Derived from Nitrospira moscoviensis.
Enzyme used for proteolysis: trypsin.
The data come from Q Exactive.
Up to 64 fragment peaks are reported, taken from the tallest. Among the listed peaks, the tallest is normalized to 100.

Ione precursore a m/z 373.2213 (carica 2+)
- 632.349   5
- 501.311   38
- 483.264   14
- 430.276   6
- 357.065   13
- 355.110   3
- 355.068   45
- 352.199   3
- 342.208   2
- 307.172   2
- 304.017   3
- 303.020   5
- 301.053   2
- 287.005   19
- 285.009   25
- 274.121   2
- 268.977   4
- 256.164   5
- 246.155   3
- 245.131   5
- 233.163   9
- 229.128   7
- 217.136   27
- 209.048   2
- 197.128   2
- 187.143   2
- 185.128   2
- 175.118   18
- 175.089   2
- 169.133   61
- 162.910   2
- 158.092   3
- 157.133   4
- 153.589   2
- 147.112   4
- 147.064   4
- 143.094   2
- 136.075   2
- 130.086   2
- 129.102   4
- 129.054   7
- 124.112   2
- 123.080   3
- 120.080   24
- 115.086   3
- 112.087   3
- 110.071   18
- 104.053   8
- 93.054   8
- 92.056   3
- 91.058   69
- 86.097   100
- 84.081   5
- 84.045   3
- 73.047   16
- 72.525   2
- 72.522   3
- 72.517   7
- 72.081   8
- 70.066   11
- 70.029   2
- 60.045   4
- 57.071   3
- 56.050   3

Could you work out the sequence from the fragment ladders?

The precursor sits at m/z 373.2213 with charge 2+, so the neutral mass is 744.428 Da.

We read the y series from the C-terminus, starting from water plus a proton (19.018):
y1 175.118: +156.100 = R
y2 246.155: +71.037 = A
y4 430.276: +184.121 = a gap that may be A + L/I (this step gives no order)
y5 501.311: +71.035 = A
y6 632.349: +131.038 = M
Spacing between the final y ion and MH+: 113.09 = L/I

What the steps support is LMA<184.121>AR; they leave the rest open. Mass does not tell L from I, so L stands for either.

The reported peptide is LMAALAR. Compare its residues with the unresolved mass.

184.121 = AL (calculated 184.121)
Peptide mass: 744.432 Da (calculated).

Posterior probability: 99%
Marked peaks:
- imm(L/I), 86.097
- imm(M), 104.053
- imm(R-NH3), 112.087
- y1-NH3, 158.092
- y1, 175.118
- a2, 217.136
- y2-NH3, 229.128
- b2, 245.131
- y2, 246.155
- int. AAL, 256.164
- int. MAA, 274.121
- y3-NH3, 342.208
- y4, 430.276
- y5, 501.311
- y6, 632.349